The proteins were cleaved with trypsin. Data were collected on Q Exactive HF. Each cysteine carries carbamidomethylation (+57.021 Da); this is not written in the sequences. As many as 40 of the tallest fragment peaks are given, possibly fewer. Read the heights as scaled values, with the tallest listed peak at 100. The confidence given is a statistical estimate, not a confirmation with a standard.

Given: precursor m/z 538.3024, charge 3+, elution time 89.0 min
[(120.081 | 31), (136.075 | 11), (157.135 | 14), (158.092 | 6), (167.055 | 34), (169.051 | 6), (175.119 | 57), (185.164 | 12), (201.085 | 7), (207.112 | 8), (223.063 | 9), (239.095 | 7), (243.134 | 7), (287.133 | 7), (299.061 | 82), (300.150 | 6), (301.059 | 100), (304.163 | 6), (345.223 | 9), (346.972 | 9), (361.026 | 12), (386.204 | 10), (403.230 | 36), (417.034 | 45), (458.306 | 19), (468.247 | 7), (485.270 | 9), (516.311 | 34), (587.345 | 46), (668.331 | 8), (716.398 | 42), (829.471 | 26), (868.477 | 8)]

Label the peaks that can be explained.
175.12 = y1, 304.16 = y2, 403.23 = y3, 516.31 = y4, 587.35 = y5, 716.40 = y6, 829.47 = y7, 386.20 = b4, 485.27 = b5, 158.09 = y1-17, 287.13 = y2-17, 468.25 = b5-17, 668.33 = b7-17, 201.09 = internal EA, 243.13 = internal LE

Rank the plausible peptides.
1. TGLNVEAVLEAIVER (secure)

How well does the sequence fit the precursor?
Calculated m/z 538.3017 implies an error of +1.4 ppm.

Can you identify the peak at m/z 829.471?
The ion observed at m/z 829.471 is y7. It represents the last 7 residues (LEAIVER), charge 1+.